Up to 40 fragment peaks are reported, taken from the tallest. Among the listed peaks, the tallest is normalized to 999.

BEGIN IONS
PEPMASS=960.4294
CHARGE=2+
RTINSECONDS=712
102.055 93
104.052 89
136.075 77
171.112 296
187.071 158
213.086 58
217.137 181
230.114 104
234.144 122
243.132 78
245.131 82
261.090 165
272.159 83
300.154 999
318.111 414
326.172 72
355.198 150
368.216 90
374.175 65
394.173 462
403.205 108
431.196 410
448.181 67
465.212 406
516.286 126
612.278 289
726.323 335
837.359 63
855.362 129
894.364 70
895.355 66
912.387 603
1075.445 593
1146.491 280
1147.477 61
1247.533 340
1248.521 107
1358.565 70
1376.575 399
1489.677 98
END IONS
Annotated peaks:
  234.144 y2 +SK
  394.173 y3 +C[Carbamidomethyl]
  465.212 y4 +A
  612.278 y5 +F
  726.323 y6 +N
  855.362 y7 +E
  912.387 y8 +G
  1075.445 y9 +Y
  1146.491 y10 +A
  1247.533 y11 +T
  1376.575 y12 +E
  171.112 b2 +LG
  300.154 b3 +E
  431.196 b4 +M
  448.181 y4-NH3
  837.359 y7-H2O
  895.355 y8-NH3
  1358.565 y12-H2O
  272.159 a3
  187.071 internal GE
  217.137 internal MI-CO
  243.132 internal IE
  245.131 internal MI
  261.090 internal EM
  318.111 internal GEM
  374.175 internal EMI
  102.055 immonium E
  104.052 immonium M
  136.075 immonium Y
Interpretation: LGEMIETAYGENFAC[Carbamidomethyl]SK [99%]
PTMs: carbamidomethylation on C15
Molecular formula: C82H126N20O29S2
Theoretical neutral mass: 1918.8441 Da
Explained intensity: 88%
Backbone bonds with an ion: 14 of 16
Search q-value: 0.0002
Stretches of unproven order: L1-G2, S16-K17

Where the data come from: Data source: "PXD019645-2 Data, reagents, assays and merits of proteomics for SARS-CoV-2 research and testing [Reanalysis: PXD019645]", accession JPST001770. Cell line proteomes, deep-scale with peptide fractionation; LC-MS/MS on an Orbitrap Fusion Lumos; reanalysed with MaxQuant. Digestion protease: trypsin. Measurements were performed with Orbitrap Fusion Lumos as the instrument.